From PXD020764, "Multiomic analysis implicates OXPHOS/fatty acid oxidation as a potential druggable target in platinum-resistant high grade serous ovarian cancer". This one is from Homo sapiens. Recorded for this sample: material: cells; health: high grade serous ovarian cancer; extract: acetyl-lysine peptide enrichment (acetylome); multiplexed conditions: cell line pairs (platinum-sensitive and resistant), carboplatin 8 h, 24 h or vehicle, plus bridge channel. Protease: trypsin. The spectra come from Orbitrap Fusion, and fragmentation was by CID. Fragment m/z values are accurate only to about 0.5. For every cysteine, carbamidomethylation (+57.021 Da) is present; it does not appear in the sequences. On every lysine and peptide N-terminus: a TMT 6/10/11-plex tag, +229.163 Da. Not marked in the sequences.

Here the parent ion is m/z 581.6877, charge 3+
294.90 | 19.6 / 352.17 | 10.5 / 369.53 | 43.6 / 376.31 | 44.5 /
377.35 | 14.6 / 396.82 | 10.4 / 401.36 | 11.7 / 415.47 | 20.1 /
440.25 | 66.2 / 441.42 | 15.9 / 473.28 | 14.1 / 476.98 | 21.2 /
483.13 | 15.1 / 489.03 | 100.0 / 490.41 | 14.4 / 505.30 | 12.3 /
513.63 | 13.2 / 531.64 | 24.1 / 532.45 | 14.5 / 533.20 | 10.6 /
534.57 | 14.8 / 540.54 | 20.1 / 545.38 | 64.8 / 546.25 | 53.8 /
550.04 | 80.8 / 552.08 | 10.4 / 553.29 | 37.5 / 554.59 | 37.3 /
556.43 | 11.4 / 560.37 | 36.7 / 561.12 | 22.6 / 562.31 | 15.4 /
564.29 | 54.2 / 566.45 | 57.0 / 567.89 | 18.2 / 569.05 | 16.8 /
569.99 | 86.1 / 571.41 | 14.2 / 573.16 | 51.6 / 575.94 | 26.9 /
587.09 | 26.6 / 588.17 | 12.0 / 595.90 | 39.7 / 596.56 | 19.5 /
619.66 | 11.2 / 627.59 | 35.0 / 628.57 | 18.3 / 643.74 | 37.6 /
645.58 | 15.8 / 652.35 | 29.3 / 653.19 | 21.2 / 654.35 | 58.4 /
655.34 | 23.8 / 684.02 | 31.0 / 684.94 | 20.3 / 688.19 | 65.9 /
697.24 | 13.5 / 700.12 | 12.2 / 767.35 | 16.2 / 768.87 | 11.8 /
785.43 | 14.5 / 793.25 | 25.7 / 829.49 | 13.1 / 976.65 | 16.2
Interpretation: RVASSVFITLAPPR, 0.99
Modified residues: only the fixed ones | Chemical formula: C77[13C]4H136N21[15N]O20 | Intensity explained: 34% | Bond coverage: 8 of 13 | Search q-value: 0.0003 | From protein: Filamin-binding LIM protein 1 (FBLIM1, Q8WUP2) | Protein positions: 8-21 | Organism: Homo sapiens | Precursor neutral mass: 1742.041 Da
Fragment ions:
489.03,b7^2
440.25,y4
688.19,b11^2
545.38,b8^2
654.35,y6
595.90,b9^2
553.29,y5
652.35,b10^2
575.94,p-H2O^3
655.34,y6 iso1
415.47,b6^2
976.65,b7
441.42,y4 iso1
785.43,b13^2
829.49,b6
556.43,b3
352.17,y3-NH3